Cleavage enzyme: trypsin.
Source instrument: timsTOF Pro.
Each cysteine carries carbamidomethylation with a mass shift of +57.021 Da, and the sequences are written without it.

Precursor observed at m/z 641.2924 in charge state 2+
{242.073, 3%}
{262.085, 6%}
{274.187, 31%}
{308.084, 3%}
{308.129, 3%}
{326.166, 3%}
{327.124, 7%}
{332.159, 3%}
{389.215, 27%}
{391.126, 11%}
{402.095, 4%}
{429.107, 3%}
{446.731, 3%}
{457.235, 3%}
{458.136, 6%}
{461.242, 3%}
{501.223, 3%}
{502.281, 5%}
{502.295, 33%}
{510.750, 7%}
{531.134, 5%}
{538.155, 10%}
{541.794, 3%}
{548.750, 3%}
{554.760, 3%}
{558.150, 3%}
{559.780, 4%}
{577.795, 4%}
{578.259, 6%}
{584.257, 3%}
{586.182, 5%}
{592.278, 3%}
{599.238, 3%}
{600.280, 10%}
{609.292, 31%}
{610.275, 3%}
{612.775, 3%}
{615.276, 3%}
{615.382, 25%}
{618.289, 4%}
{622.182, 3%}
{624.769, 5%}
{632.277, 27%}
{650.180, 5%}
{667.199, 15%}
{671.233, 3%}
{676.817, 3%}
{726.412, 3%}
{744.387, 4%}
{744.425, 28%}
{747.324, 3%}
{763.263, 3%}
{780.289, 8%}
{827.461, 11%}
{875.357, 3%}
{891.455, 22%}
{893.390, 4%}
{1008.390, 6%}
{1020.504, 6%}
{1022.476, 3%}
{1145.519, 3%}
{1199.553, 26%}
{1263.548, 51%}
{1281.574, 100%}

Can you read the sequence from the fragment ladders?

The neutral mass of the precursor (m/z 641.2924, 2+) is 1280.570 Da.

Starting from water plus a proton (19.018), the y series reads from the C-terminus:
y2 274.187: +255.169 = a gap that fits R + V (order open)
y3 389.215: +115.028 = D
y4 502.295: +113.080 = L/I
y5 615.382: +113.087 = L/I
y6 744.425: +129.043 = E
y7 891.455: +147.030 = M(+15.99)
y8 1020.504: +129.049 = E
Mass difference, last y ion to MH+: 261.07 = a gap that fits C(+57.02) + T, or M(+15.99) + N (order open)

b fragments, read from the N-terminus, starting with one proton (1.007):
b2 262.085: +261.078 = a gap that fits C(+57.02) + T, or M(+15.99) + N (order open)
b3 391.126: +129.041 = E
b4 538.155: +147.029 = M(+15.99)
b5 667.199: +129.044 = E
b6 780.289: +113.090 = L/I
b7 893.390: +113.101 = L/I
Whole peptide (MH+, less water) minus the last b ion: 370.18 = an unassigned stretch

These singly charged ions give only part of the sequence: <261.078>EM[Oxidation]ELLD<255.169>. Read L as L or I.

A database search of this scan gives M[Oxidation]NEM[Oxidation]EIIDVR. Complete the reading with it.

Gap 261.078 -> M[Oxidation]N (261.078)
Gap 255.169 -> VR (255.170)
Peptide mass: 1280.574 Da (calculated).

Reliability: high
Explained peaks: 262.085 is b2, 274.187 is y2, 389.215 is y3, 391.126 is b3, 502.295 is y4, 510.750 is y8++, 538.155 is b4, 609.292 is precursor-CH4SO++, 615.382 is y5, 632.277 is precursor-H2O++, 650.180 is b5-NH3, 667.199 is b5, 726.412 is y6-H2O, 744.425 is y6, 763.263 is b6-NH3, 780.289 is b6, 827.461 is y7-CH4SO, 875.357 is b7-H2O, 891.455 is y7, 893.390 is b7, 1008.390 is b8, 1020.504 is y8, 1281.574 is precursor